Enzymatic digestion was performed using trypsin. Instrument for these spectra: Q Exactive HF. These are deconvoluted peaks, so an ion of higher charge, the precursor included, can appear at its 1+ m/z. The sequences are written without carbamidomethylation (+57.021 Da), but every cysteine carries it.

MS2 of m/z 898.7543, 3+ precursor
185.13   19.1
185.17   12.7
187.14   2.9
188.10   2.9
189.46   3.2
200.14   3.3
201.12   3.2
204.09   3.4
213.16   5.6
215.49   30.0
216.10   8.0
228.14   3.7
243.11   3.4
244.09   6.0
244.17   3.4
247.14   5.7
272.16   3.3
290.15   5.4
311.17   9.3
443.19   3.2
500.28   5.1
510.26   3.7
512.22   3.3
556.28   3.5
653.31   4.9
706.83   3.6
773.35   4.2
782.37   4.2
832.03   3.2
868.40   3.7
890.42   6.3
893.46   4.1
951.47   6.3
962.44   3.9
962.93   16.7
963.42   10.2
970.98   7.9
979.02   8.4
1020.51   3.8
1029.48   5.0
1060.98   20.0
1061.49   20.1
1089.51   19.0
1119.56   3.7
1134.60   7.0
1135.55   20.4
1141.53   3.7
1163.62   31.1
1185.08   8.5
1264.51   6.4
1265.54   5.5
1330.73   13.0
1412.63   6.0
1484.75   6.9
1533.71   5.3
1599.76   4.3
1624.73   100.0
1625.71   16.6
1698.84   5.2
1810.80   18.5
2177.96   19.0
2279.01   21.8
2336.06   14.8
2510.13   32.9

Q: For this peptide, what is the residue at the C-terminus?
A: K, that is, lysine.

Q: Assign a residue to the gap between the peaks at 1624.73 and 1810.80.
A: Gap 186.07: tryptophan (W), residue mass 186.08.

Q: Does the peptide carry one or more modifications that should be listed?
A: No reportable modification.

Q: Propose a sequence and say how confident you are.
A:
#1 ALSSGTGPVNWPDNYGPAERDEAYK (0.99)

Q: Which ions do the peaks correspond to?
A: b2 = 185.13; internal LS = 201.12; internal GTG = 216.10; a3 = 244.17; b3 = 272.16; internal PVN = 311.17; y4 = 510.26; b7-H2O = 556.28; y12^2 = 706.83; y16^2 = 962.93; y18^2 = 1060.98; y9-NH3 = 1061.49; y19^2 = 1089.51; y10 = 1135.55; b24-H2O^2 = 1265.54; y12 = 1412.63; y14 = 1624.73; y15 = 1810.80; y19 = 2177.96; y20 = 2279.01; y21 = 2336.06; y23 = 2510.13

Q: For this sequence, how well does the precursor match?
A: With a calculated m/z of 898.7525, the error comes to +2.0 ppm.